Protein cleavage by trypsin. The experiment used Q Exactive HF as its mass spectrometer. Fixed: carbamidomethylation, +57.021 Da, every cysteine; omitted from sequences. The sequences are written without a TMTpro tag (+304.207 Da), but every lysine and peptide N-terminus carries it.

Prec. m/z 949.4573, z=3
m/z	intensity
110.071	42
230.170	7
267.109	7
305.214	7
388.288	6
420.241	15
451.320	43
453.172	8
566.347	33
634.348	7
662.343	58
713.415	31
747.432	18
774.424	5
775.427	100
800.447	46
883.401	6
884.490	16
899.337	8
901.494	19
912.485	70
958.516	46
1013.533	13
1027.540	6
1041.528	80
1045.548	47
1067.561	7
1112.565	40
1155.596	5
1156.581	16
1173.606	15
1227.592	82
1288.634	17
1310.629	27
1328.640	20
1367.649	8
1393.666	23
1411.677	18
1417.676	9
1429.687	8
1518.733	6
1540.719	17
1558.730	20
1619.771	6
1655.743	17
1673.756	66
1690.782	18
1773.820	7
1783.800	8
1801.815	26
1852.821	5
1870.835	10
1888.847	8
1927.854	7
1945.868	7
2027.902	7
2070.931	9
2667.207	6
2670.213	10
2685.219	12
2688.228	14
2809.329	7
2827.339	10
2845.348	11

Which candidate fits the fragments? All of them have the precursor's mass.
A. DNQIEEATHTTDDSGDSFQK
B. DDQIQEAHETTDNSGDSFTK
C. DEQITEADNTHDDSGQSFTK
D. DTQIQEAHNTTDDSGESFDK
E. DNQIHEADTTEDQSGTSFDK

Final answer: E, DNQIHEADTTEDQSGTSFDK. The counts of b and y ions that match are 4 for A, 9 for B, 6 for C, 6 for D and 26 for E.

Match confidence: 99%
Interpreted peaks: y1 (451.320), y2 (566.347), y3 (713.415), y4 (800.447), y5 (901.494), y6 (958.516), y7 (1045.548), y8 (1173.606), y9 (1288.634), y10 (1417.676), y11 (1518.733), y12 (1619.771), b1 (420.241), b3 (662.343), b4 (775.427), b5 (912.485), b6 (1041.528), b7 (1112.565), b8 (1227.592), b9 (1328.640), b10 (1429.687), b11 (1558.730), b12 (1673.756), b13 (1801.815), b14 (1888.847), b15 (1945.868), y7-H2O (1027.540), y8-H2O (1155.596), y8-NH3 (1156.581), b9-H2O (1310.629), b10-H2O (1411.677), b11-H2O (1540.719), b12-H2O (1655.743), b13-H2O (1783.800), b14-H2O (1870.835), b15-H2O (1927.854), a3 (634.348), a4 (747.432), a5 (884.490), a6 (1013.533), a13 (1773.820), internal HE (267.109), internal HEAD (453.172), immonium H (110.071), whole tag (305.214)